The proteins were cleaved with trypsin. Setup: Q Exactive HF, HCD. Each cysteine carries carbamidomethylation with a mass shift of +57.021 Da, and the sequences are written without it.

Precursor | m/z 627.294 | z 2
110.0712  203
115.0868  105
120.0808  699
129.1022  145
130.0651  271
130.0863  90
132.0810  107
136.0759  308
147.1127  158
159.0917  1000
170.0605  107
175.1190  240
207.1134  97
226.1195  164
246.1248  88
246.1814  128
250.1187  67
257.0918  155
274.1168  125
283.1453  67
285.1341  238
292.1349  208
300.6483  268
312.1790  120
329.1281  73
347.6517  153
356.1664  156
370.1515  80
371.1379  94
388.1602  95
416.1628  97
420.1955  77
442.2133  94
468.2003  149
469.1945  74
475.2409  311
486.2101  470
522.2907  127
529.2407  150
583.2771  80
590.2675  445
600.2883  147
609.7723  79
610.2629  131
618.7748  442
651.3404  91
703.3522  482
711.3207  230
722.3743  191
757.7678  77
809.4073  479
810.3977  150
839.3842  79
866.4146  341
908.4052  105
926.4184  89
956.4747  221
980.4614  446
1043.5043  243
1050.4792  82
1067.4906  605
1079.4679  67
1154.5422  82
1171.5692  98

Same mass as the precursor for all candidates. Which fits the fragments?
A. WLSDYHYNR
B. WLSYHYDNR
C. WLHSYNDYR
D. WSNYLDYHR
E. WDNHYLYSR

Final answer: D, WSNYLDYHR. Totals of matched b and y ions: 3 for A, 3 for B, 3 for C, 11 for D and 4 for E.

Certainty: 90%
Fragment ions:
m/z 110.0712: imm H
m/z 136.0759: imm Y
m/z 159.0917: imm W
m/z 175.1190: y1+
m/z 246.1248: a2+
m/z 274.1168: b2+
m/z 312.1790: y2+
m/z 370.1515: b3-H2O+
m/z 371.1379: b3-NH3+
m/z 388.1602: b3+
m/z 475.2409: y3+
m/z 529.2407: internal LDYH
m/z 590.2675: y4+
m/z 618.7748: prec-NH3++
m/z 703.3522: y5+
m/z 866.4146: y6+
m/z 980.4614: y7+
m/z 1067.4906: y8+
m/z 1079.4679: b8+